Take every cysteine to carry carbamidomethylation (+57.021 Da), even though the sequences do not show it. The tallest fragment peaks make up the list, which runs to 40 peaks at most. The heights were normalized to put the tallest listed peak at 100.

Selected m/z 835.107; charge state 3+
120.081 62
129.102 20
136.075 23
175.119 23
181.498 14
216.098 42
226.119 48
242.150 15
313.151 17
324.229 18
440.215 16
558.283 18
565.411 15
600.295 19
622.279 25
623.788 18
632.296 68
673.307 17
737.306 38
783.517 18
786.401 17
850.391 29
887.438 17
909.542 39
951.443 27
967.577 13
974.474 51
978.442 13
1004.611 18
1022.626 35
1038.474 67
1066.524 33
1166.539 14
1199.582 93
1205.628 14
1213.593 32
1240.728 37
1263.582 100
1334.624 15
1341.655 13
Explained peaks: y10 at 1263.582; y10-64 at 1199.582; y10(2+) at 632.296; y8 at 1038.474; imm. F at 120.081; y8-64 at 974.474; int PQ at 226.119; int QS at 216.098; b8 at 909.542; y5 at 737.306; b11 at 1240.728; b9 at 1022.626; y6 at 850.391; y7 at 951.443; y4 at 622.279; y1 at 175.119; y10-64(2+) at 600.295; y10-17(2+) at 623.788; b9-18 at 1004.611; y4-64 at 558.283; int PIL at 324.229; y7-64 at 887.438; int PQS at 313.151; y5-64 at 673.307; b4-18 at 440.215; y11 at 1334.624; y9 at 1166.539
Best hit: EQSLKPILIFAPQSTIDNWM[+15.9949]R - 0.99
Cleavages seen: 11 of 20
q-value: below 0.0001
From protein: Chromodomain helicase DNA binding protein CHD1/SWI2/SNF2 (TGME49_258240, S8F110)
Protein positions: 1006-1026
Protein's organism: Toxoplasma gondii
Precursor neutral mass: 2502.299 Da
Order taken from the database: E1-L8, N18-M20

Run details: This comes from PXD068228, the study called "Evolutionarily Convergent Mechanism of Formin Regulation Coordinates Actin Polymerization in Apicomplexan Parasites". The sample analysed here came from Toxoplasma gondii ME49. Sample conditions: strain: ME49; extract: in-gel tryptic digest. The digestion used trypsin. Data acquired on Orbitrap Eclipse.